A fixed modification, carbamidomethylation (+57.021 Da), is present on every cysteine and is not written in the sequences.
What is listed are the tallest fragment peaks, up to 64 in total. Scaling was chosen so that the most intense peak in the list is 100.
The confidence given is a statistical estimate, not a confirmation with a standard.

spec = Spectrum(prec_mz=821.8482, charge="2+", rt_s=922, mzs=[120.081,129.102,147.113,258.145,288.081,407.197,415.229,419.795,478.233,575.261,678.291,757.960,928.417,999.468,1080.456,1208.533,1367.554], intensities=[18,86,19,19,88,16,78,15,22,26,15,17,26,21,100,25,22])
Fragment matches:
1080.46 y9
288.08 b3
129.10 y1-18
1208.53 y10
478.23 y4
1367.55 b12
258.15 y2-18
147.11 y1
120.08 immonium F
407.20 y3
Call: GDDFKDDDEKAMEK
Chance of being right: 0.99
Chemical formula: C67H103N17O29S
Calculated mass: 1641.6828 Da
Precursor mass error: -0.6 ppm
Neutral mass: 1641.682 Da
Stretches of unproven order: G1-D3, D6-K10

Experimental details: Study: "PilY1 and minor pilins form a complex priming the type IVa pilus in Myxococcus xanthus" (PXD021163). This one is from Myxococcus xanthus DK 1622. Protease: trypsin. The mass spectrometer used for acquisition was Q Exactive.